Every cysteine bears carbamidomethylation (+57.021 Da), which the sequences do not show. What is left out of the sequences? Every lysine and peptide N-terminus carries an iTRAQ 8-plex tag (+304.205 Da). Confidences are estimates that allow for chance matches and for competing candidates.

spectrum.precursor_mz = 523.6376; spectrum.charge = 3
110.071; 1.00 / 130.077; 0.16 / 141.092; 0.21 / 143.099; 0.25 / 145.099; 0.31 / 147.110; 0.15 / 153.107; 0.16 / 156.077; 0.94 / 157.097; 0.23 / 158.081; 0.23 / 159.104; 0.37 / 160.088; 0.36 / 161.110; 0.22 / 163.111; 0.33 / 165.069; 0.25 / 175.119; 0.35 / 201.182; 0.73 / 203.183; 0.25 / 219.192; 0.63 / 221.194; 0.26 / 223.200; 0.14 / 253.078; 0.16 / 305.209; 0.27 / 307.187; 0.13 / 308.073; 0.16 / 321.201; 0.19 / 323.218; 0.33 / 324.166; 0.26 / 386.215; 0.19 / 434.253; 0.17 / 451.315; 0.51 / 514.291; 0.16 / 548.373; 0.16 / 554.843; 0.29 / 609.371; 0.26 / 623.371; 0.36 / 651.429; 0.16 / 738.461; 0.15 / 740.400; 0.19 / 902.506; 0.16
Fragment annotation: {"y1": 156.08, "y3": 324.17, "b4 2+": 554.84, "b5 2+": 623.37, "Imm-H": 110.07}
Sequence: LKEEHPAH - very weak, 35%
Precursor neutral mass: 1567.891 Da

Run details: This sample is of Penaeus vannamei origin. The sample: material: hepatopancreas; treatment: white spot syndrome virus infection; time: 12 h post infection. Peptides were produced with trypsin as the protease. Instrument used: Q Exactive HF.